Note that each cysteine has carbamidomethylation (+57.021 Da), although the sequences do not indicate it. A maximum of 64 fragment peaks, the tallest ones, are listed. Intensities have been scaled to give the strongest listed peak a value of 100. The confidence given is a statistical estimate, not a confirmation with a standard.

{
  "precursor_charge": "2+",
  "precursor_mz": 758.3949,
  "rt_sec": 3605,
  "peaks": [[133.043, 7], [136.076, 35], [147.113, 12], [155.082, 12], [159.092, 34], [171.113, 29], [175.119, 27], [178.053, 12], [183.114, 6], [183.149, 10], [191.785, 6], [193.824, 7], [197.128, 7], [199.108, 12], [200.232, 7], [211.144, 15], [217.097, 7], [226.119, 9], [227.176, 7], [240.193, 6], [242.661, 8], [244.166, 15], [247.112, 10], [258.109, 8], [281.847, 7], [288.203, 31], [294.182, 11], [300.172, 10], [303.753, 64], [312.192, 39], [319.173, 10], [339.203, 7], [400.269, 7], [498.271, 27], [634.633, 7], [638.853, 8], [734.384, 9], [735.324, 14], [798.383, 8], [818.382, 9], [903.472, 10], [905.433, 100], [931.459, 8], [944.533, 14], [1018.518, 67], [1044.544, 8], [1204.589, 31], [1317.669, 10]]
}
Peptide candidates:
* TPLWIGLASEEGSR | very high
Mods: none
Intensity explained: 54%
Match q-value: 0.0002
Source protein: C-type mannose receptor 2 (MRC2, F6SEM5)
Location: 1150-1163
Precursor neutral mass: 1514.775 Da
Interpreted peaks:
mz,ion
175.119,y_1 +R
319.173,y_3 +GS
735.324,y_7
905.433,y_9 +GL
1018.518,y_10 +I
1204.589,y_11 +W
1317.669,y_12 +L
199.108,b_2 +TP
312.192,b_3 +L
498.271,b_4 +W
294.182,b_3-H2O
171.113,a_2
183.149,internal PL-CO
211.144,internal PL
300.172,internal LW
159.092,imm W

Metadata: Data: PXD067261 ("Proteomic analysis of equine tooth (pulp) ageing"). Sampled organism(s): Equus caballus. Sample details: material: dental pulp of cheek tooth; extract: guanidine hydrochloride extract. enzyme=trypsin. Acquisition was done on Q Exactive HF.